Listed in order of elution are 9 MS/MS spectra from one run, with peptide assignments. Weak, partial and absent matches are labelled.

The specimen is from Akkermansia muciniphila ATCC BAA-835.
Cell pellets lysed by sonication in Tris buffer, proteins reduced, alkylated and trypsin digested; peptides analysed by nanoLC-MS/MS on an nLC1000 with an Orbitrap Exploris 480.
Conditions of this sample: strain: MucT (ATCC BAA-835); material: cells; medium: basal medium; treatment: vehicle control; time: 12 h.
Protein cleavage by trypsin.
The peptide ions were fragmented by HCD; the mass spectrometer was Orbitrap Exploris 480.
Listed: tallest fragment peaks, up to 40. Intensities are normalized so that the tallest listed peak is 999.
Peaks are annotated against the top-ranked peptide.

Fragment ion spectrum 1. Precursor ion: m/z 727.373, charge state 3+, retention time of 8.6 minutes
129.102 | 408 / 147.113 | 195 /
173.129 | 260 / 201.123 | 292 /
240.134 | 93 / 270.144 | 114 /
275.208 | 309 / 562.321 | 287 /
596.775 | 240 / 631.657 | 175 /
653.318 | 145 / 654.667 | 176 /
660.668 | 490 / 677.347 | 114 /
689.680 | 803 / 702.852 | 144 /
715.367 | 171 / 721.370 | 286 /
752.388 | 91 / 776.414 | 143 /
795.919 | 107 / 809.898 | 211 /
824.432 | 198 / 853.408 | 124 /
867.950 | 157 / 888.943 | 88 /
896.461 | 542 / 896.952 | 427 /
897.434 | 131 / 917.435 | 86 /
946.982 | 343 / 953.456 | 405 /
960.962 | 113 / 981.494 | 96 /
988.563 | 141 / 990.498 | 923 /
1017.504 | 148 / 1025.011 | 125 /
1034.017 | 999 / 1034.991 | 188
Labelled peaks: 147.113 -> y1 +K, 275.208 -> y2 +K, 562.321 -> y5 +SAE, 677.347 -> y6 +D, 776.414 -> y7 +V, 988.563 -> y9 +LV, 795.919 -> y14²⁺, 824.432 -> y15²⁺ +G, 867.950 -> y16²⁺ +S, 896.461 -> y17²⁺ +G, 946.982 -> y18²⁺ +T, 631.657 -> y18³⁺, 990.498 -> y19²⁺ +S, 660.668 -> y19³⁺, 1034.017 -> y20²⁺ +S, 689.680 -> y20³⁺, 201.123 -> b2 +IS, 596.775 -> b12²⁺, 653.318 -> b13²⁺ +L, 702.852 -> b14²⁺ +V, 752.388 -> b15²⁺ +V, 809.898 -> b16²⁺ +D, 853.408 -> b17²⁺ +S, 888.943 -> b18²⁺ +A, 953.456 -> b19²⁺ +E, 1017.504 -> b20²⁺ +K, 129.102 -> y1-H2O, 981.494 -> y19-H2O²⁺, 1025.011 -> y20-H2O²⁺, 270.144 -> b3-H2O, 173.129 -> a2, 721.370 -> p-H2O³⁺
Proposed sequence: ISSTGSGHHRGDLVVDSAEKK
Probability: 0.99
Competing matches: nothing close
Matched intensity: 87%

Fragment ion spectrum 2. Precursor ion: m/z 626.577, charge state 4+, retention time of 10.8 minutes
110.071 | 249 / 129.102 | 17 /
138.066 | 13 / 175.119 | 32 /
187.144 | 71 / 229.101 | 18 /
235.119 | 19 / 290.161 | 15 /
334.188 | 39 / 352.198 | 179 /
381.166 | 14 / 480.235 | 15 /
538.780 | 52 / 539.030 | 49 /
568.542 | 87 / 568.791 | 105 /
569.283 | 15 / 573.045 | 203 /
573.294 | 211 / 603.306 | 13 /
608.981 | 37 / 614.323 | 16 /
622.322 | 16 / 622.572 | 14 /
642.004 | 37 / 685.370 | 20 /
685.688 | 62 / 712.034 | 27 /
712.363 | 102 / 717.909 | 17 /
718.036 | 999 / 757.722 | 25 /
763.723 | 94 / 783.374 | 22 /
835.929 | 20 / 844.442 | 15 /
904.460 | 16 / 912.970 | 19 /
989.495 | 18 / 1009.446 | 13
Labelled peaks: 175.119 -> y1 +R, 783.374 -> y6, 844.442 -> y14²⁺, 912.970 -> y15²⁺ +H, 608.981 -> y15³⁺, 642.004 -> y16³⁺ +V, 685.688 -> y17³⁺ +M, 718.036 -> y18³⁺ +P, 538.780 -> y18⁴⁺, 763.723 -> y19³⁺ +H, 573.045 -> y19⁴⁺, 352.198 -> b3 +TLH, 835.929 -> y14-NH3²⁺, 904.460 -> y15-NH3²⁺, 334.188 -> b3-H2O, 187.144 -> a2, 622.322 -> p-NH3⁴⁺, 229.101 -> int(PM), 235.119 -> int(HP), 110.071 -> imm H, 539.030 -> y18⁴⁺ iso1, 573.294 -> y19⁴⁺ iso1, 622.572 -> p-NH3⁴⁺ iso1
Proposed sequence: TLHPMVHGGLLHRRDNEEHVR
Probability: 0.90
Competing matches: nothing close
Matched intensity: 82%

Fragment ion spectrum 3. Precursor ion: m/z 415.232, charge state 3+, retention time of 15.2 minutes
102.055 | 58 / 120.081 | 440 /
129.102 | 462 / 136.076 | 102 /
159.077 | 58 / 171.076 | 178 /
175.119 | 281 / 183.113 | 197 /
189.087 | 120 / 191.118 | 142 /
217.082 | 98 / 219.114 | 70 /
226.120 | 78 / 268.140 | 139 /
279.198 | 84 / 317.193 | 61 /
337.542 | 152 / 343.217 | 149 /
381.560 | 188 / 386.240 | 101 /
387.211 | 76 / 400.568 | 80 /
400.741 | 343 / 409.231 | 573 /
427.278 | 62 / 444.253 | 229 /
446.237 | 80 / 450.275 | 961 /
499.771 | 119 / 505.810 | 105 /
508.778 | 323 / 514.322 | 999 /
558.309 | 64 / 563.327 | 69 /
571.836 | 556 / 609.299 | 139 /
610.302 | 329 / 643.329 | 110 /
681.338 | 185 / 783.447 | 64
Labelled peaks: 175.119 -> y1 +R, 444.253 -> y7²⁺, 508.778 -> y8²⁺ +E, 558.309 -> y9²⁺ +V, 499.771 -> y8-H2O²⁺, 409.231 -> p-H2O³⁺, 102.055 -> imm E
Proposed sequence: QVETRLDINR
Probability: 0.90
Competing matches: nothing close
Matched intensity: 19%

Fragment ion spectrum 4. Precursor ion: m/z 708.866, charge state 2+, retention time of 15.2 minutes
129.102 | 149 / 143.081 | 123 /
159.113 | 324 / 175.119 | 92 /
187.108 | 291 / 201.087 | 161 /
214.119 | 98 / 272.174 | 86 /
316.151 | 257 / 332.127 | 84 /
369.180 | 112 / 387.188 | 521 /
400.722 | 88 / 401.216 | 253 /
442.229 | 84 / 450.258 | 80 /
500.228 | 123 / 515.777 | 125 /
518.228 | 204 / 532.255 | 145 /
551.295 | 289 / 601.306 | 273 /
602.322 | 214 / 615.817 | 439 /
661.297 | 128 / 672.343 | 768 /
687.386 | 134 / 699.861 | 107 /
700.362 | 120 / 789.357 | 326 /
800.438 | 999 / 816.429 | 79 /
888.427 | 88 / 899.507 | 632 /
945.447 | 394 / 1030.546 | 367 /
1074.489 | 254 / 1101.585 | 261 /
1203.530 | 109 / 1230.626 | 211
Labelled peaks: 175.119 -> y1 +R, 272.174 -> y2 +P, 601.306 -> y5 +TNN, 672.343 -> y6 +A, 800.438 -> y7 +K, 400.722 -> y7²⁺, 899.507 -> y8 +V, 450.258 -> y8²⁺, 1030.546 -> y9 +M, 515.777 -> y9²⁺, 1101.585 -> y10 +A, 551.295 -> y10²⁺, 1230.626 -> y11 +E, 615.817 -> y11²⁺, 187.108 -> b2 +SV, 316.151 -> b3 +E, 387.188 -> b4 +A, 518.228 -> b5 +M, 816.429 -> b8 +VKA, 369.180 -> b4-H2O, 159.113 -> a2, 699.861 -> p-H2O²⁺, 201.087 -> int(EA), 332.127 -> int(EAM), 700.362 -> p-H2O²⁺ iso1
Proposed sequence: SVEAMVKATNNPR
Probability: 0.99
Competing matches: nothing close
Matched intensity: 73%

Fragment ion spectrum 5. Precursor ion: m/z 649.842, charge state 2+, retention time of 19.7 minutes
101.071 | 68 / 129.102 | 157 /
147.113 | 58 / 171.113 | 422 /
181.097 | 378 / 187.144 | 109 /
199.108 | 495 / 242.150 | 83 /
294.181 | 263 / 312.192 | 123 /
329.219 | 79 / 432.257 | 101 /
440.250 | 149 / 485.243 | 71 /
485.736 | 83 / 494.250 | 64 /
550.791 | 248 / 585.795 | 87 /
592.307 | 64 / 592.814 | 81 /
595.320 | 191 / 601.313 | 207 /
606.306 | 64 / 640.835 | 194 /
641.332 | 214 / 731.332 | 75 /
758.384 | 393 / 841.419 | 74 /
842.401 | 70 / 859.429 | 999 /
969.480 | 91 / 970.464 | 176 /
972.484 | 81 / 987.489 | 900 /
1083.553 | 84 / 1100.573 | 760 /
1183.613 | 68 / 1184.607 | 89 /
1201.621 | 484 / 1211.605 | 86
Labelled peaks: 859.429 -> y8, 987.489 -> y10 +GA, 494.250 -> y10²⁺, 312.192 -> b3 +LPT, 440.250 -> b5 +GA, 841.419 -> y8-H2O, 842.401 -> y8-NH3, 969.480 -> y10-H2O, 970.464 -> y10-NH3, 485.243 -> y10-H2O²⁺, 485.736 -> y10-NH3²⁺, 294.181 -> b3-H2O, 640.835 -> p-H2O²⁺, 641.332 -> p-NH3²⁺, 171.113 -> int(PT-CO), 181.097 -> int(PT-H2O), 199.108 -> int(PT)
Proposed sequence: LPTGASGNSEPLR
Probability: 0.55
Competing matches: none of these (confidence 0.45)

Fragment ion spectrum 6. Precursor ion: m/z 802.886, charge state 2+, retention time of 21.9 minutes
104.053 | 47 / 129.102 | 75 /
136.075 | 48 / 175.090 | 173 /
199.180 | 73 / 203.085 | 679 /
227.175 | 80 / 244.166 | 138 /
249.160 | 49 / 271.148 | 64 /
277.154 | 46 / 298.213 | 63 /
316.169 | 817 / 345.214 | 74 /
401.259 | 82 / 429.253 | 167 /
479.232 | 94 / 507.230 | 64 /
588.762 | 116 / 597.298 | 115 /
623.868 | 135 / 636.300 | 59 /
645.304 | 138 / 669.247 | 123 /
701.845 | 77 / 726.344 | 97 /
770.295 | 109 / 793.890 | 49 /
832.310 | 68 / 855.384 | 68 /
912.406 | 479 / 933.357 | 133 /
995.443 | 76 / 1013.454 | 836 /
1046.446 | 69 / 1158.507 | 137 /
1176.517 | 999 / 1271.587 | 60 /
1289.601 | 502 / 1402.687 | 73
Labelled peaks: 244.166 -> y2 +PK, 345.214 -> y3 +T, 597.298 -> y5 +HD, 726.344 -> y6 +E, 855.384 -> y7 +E, 912.406 -> y8 +G, 1013.454 -> y9 +T, 507.230 -> y9²⁺, 1176.517 -> y10 +Y, 588.762 -> y10²⁺, 1289.601 -> y11 +L, 645.304 -> y11²⁺, 1402.687 -> y12 +I, 701.845 -> y12²⁺, 203.085 -> b2 +MA, 316.169 -> b3 +I, 429.253 -> b4 +L, 129.102 -> y1-H2O, 995.443 -> y9-H2O, 1158.507 -> y10-H2O, 1271.587 -> y11-H2O, 636.300 -> y11-H2O²⁺, 175.090 -> a2, 401.259 -> a4, 199.180 -> int(IL-CO), 227.175 -> int(IL), 249.160 -> int(LY-CO), 277.154 -> int(LY), 298.213 -> int(AIL), 104.053 -> imm M, 136.075 -> imm Y
Proposed sequence: MAILYTGEEHDTPK
Probability: 0.99
Competing matches: nothing close
Matched intensity: 89%

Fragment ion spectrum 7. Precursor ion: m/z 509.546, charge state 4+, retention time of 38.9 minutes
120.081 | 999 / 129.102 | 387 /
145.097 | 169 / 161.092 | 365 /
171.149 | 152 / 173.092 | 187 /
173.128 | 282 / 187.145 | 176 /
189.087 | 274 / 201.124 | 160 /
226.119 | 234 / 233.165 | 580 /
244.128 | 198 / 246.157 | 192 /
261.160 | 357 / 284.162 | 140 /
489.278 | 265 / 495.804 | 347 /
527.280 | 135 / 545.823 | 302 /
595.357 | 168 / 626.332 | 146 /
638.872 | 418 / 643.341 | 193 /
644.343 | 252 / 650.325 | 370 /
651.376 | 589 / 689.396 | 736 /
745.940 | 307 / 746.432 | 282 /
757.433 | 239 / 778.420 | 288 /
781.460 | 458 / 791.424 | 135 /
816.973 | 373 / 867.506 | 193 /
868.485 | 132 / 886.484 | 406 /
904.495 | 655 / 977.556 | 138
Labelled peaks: 246.157 -> y2 +AR, 650.325 -> y6, 778.420 -> y7 +K, 977.556 -> y9 +AK, 489.278 -> y9²⁺, 545.823 -> y10²⁺ +L, 595.357 -> y11²⁺ +V, 638.872 -> y12²⁺ +S, 689.396 -> y13²⁺ +T, 745.940 -> y14²⁺ +I, 781.460 -> y15²⁺ +A, 816.973 -> y16²⁺ +A, 867.506 -> y17²⁺ +T, 189.087 -> b2 +TS, 284.162 -> b3-H2O, 527.280 -> b6-H2O, 161.092 -> a2, 145.097 -> int(TA-CO), 173.092 -> int(TA), 173.128 -> int(SL-CO), 201.124 -> int(SL), 226.119 -> int(TAA-H2O), 244.128 -> int(TAA), 120.081 -> imm F
Proposed sequence: TSLTAAITSVLAKKGFAEAR
Probability: 0.99
Competing matches: nothing close
Matched intensity: 59%

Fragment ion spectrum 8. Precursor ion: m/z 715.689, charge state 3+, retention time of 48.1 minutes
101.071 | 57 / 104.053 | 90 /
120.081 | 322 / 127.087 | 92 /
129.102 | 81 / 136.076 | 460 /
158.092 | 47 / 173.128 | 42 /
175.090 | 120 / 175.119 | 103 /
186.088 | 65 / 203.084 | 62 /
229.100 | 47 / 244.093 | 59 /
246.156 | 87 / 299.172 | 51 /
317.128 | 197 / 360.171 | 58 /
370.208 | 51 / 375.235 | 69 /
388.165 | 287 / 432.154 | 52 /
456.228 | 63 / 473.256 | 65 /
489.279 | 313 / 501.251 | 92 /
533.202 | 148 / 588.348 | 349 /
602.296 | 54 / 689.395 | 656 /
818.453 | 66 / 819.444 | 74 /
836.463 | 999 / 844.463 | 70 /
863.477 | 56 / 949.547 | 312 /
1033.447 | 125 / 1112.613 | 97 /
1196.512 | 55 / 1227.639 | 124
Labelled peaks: 175.119 -> y1 +R, 375.235 -> y3 +SI, 489.279 -> y4 +N, 588.348 -> y5 +V, 689.395 -> y6 +T, 836.463 -> y7 +F, 949.547 -> y8 +L, 1112.613 -> y9 +Y, 1227.639 -> y10 +D, 203.084 -> b2 +AM, 317.128 -> b3 +N, 388.165 -> b4 +A, 501.251 -> b5 +I, 602.296 -> b6 +T, 1033.447 -> b10, 1196.512 -> b11 +Y, 158.092 -> y1-NH3, 818.453 -> y7-H2O, 819.444 -> y7-NH3, 175.090 -> a2, 360.171 -> a4, 473.256 -> a5, 186.088 -> int(NA), 244.093 -> int(QD), 299.172 -> int(NAI), 432.154 -> int(GMQD), 101.071 -> imm Q, 104.053 -> imm M, 120.081 -> imm F, 136.076 -> imm Y
Proposed sequence: AMNAITGMQDYLFTVNSIR
Probability: 0.99
Competing matches: nothing close
Matched intensity: 88%

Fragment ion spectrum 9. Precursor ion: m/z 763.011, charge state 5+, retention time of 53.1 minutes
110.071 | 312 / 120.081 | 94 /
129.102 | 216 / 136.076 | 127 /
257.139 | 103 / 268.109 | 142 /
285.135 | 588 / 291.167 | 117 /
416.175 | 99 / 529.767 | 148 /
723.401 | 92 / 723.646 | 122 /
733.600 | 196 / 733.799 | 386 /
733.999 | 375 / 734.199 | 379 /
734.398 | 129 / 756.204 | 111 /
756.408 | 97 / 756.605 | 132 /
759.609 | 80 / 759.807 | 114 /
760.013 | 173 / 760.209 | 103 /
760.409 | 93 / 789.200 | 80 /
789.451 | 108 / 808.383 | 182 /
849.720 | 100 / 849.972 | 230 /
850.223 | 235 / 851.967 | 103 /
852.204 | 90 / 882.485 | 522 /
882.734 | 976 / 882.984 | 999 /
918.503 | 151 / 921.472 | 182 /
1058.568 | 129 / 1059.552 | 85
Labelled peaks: 291.167 -> y3 +SGK, 808.383 -> y8, 921.472 -> y9 +L, 529.767 -> y10²⁺ +H, 1058.568 -> y20²⁺, 733.600 -> y35⁵⁺, 285.135 -> b2 +FH, 416.175 -> b3 +M, 918.503 -> b26³⁺, 129.102 -> y1-H2O, 257.139 -> a2, 759.609 -> p-NH3⁵⁺, 110.071 -> imm H, 120.081 -> imm F, 733.799 -> y35⁵⁺ iso1, 733.999 -> y35⁵⁺ iso2, 734.199 -> y35⁵⁺ iso3, 759.807 -> p-NH3⁵⁺ iso1, 760.013 -> p-NH3⁵⁺ iso2, 760.209 -> p-NH3⁵⁺ iso3
Proposed sequence: FHMQDVLRAGGVSAIIHEIARIPGALHLDAMTVSGK
Probability: 0.60
Competing matches: none of these (confidence 0.40)